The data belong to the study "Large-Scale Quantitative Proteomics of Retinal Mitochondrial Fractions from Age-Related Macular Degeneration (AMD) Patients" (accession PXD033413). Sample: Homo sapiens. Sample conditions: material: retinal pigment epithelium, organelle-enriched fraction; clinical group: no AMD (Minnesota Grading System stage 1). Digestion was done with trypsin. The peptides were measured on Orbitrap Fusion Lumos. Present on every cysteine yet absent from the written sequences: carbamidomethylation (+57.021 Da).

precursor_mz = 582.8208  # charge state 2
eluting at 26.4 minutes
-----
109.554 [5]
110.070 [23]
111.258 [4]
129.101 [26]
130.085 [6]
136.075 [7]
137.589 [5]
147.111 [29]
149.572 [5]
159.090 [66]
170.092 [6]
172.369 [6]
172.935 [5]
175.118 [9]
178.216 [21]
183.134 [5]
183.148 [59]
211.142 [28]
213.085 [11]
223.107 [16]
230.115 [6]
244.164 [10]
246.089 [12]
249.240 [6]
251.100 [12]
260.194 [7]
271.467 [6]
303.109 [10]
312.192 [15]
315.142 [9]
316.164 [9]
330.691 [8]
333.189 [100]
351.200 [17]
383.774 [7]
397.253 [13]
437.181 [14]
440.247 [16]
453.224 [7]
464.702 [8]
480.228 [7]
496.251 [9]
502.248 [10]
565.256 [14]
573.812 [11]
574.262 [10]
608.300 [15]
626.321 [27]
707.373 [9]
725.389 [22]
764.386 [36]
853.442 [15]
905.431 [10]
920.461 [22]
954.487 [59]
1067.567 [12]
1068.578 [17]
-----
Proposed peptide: PLTQVGGDHIK
Posterior probability: 99%
Theoretical neutral mass: 1163.6299 Da
Precursor error: -2.4 ppm
Share of listed intensity explained: 43%
Backbone bonds with an ion: 8 of 10
From protein: Filamin-B (FLNB, O75369)
Peak assignments:
ion	m/z
y1	147.111
y2	260.194
y3	397.253
y6	626.321
y7	725.389
y8	853.442
y9	954.487
y10	1067.567
b2	211.142
b3	312.192
b4	440.247
b9	905.431
b9++	453.224
y1-H2O	129.101
y1-NH3	130.085
y6-H2O	608.300
y7-H2O	707.373
a2	183.148
parent-H2O++	573.812
imm H	110.070